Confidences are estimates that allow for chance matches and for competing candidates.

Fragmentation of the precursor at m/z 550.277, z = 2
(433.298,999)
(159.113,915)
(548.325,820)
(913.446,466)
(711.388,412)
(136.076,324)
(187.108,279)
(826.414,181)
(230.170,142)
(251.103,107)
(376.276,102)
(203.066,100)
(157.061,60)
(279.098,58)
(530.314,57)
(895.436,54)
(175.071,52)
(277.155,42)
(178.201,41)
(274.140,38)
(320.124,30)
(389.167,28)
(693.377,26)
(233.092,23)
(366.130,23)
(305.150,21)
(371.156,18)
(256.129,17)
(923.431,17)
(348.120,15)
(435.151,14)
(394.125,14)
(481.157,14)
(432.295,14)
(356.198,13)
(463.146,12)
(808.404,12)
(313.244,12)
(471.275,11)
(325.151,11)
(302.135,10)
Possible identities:
1. SVSDYDGK(+229.16) - 0.99
Mods: a TMT 6/10/11-plex tag on K8
Monoisotopic mass: 1098.5396 Da
Bond coverage: 6 of 7
Protein's organism: Mus musculus
Measured neutral mass: 1098.539 Da
Annotated peaks: 136.076 imm Y | 159.113 a2+ | 175.071 internal SD-CO | 187.108 b2+ | 203.066 internal SD | 230.170 whole tag | 251.103 internal DY-CO | 256.129 b3-H2O+ | 274.140 b3+ | 279.098 internal DY | 302.135 internal VSD | 348.120 internal SDY-H2O | 356.198 y4++ | 366.130 internal SDY | 371.156 b4-H2O+ | 376.276 y1+ | 389.167 b4+ | 394.125 internal DYD | 433.298 y2+ | 481.157 internal SDYD | 530.314 y3-H2O+ | 548.325 y3+ | 693.377 y4-H2O+ | 711.388 y4+ | 808.404 y5-H2O+ | 826.414 y5+ | 895.436 y6-H2O+ | 913.446 y6+

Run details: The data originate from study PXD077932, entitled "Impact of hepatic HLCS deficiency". The biological source of the sample is Mus musculus. The sample: run type: fraction series; material: liver; genotype: Hlcs floxed; time: 24 h fasted; tmt mix: eGFP-injected control and iCre-injected Hlcs liver knockout; fraction: 18. The protease used was trypsin. Acquired on Orbitrap Fusion Lumos with HCD.